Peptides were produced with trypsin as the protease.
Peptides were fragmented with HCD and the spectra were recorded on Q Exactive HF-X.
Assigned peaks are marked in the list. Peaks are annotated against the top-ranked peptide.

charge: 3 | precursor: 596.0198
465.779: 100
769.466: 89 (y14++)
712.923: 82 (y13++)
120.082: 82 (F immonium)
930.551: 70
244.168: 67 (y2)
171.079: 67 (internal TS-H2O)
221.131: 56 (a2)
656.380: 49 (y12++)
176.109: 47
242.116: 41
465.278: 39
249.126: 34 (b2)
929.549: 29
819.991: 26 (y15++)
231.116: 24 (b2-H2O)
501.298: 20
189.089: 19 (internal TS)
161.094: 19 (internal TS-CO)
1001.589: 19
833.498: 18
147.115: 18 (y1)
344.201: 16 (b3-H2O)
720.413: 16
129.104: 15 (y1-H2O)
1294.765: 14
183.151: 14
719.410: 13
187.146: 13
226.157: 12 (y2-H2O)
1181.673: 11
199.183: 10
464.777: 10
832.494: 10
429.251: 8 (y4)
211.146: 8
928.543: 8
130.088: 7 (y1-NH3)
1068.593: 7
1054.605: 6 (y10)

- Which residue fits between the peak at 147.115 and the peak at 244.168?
  The peaks are 97.053 apart, matching proline (P) with residue mass 97.053.

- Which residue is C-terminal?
  K, that is, lysine.

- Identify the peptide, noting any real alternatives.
  FTIITRPQVTSIGQPK
Posterior probability: 99%

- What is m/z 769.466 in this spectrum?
  The identity of the m/z 769.466 peak is y14++: the last 14 residues (IITRPQVTSIGQPK), charge 2+.

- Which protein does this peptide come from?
  Catabolite control protein A (ccpA, A0AB35G072, Leuconostoc gelidum), residues 281 to 296; it is shared, with other genes numbering 1.